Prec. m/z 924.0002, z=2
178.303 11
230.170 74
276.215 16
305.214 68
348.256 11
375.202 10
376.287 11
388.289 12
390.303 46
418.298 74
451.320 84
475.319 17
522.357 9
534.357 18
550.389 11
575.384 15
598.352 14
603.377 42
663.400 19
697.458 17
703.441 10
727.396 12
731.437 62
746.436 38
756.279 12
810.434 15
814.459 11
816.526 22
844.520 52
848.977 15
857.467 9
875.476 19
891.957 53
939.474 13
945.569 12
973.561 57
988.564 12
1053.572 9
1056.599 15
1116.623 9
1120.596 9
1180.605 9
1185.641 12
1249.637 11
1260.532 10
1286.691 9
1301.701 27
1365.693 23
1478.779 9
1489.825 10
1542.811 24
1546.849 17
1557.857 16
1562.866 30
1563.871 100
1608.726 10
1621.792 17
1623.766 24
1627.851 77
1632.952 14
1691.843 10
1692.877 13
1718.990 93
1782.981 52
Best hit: (+304.21)-IGQQIEM(+15.99)EM(+15.99)K(+304.21) (confidence 99%)
Explained intensity: 43%
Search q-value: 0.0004
Source protein: Titin (Ttn, A2ASS6)
Position in protein: 3450-3459
Species: Mus musculus
Observed mass: 1845.986 Da
Labelled peaks:
| m/z | ion |
|---|---|
| 451.32 | y1 |
| 598.35 | y2 |
| 727.40 | y3 |
| 418.30 | b1 |
| 475.32 | b2 |
| 603.38 | b3 |
| 731.44 | b4 |
| 844.52 | b5 |
| 973.56 | b6 |
| 1120.60 | b7 |
| 1249.64 | b8 |
| 534.36 | y2-CH4SO |
| 663.40 | y3-CH4SO |
| 810.43 | y4-CH4SO |
| 939.47 | y5-CH4SO |
| 1365.69 | y9-CH4SO |
| 1056.60 | b7-CH4SO |
| 1185.64 | b8-CH4SO |
| 390.30 | a1 |
| 575.38 | a3 |
| 703.44 | a4 |
| 816.53 | a5 |
| 945.57 | a6 |
| 305.21 | whole tag |

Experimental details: The biological material was derived from Mus musculus. Protein cleavage by trypsin. MS/MS acquired on Orbitrap Fusion Lumos.